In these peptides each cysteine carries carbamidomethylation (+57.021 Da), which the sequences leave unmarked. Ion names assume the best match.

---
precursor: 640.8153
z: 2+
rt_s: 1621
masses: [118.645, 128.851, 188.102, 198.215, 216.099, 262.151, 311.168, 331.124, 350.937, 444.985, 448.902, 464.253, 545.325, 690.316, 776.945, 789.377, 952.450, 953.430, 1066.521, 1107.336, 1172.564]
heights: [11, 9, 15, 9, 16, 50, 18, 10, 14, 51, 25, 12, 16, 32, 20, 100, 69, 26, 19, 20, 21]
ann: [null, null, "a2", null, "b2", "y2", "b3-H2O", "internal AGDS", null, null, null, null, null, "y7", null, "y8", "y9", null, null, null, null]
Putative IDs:
#1 NTLYVANAGDSR (90%)
Monoisotopic mass: 1279.6157 Da
Neutral mass: 1279.616 Da

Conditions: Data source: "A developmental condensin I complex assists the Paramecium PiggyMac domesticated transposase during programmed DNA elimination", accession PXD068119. The biological source of the sample is Paramecium tetraurelia. Digestion was done with trypsin. Acquired on timsTOF Pro 2.